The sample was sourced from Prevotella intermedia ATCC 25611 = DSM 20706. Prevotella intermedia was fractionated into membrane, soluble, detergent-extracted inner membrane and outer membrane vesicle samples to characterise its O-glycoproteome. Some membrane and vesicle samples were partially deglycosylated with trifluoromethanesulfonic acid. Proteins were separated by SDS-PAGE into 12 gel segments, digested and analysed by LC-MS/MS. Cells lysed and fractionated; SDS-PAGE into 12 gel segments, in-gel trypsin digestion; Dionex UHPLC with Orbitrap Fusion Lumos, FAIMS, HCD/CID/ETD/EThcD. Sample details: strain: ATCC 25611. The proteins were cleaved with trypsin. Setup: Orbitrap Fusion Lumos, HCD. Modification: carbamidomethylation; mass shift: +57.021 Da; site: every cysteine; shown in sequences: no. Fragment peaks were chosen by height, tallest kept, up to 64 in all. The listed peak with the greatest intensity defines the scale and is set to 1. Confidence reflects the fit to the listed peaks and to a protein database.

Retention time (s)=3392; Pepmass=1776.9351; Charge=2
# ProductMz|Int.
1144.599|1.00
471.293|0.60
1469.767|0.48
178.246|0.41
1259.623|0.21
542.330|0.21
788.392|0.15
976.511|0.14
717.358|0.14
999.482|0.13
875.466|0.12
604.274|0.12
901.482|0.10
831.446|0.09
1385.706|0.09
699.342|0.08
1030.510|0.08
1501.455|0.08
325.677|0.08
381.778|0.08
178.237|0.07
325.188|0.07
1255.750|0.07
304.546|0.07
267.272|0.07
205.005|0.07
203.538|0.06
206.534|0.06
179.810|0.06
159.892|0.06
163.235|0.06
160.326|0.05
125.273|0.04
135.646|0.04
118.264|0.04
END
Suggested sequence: AIGPYSQAIEANGLVITSGQLPIDPATGEFAPGGIK [very likely]
Elemental formula: C160H254N40O51 | Mass error: +1.3 ppm | Intensity explained: 64% | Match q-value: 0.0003 | Observed mass: 3551.856 Da
Identified fragments: 1144.599 is y12+, 471.293 is y5+, 1469.767 is y15+, 1259.623 is y13+, 542.330 is y6+, 788.392 is b8+, 976.511 is y10+, 717.358 is b7+, 875.466 is y9+, 901.482 is b9+, 1385.706 is b14+, 699.342 is b7-H2O+, 325.188 is int(PGGI)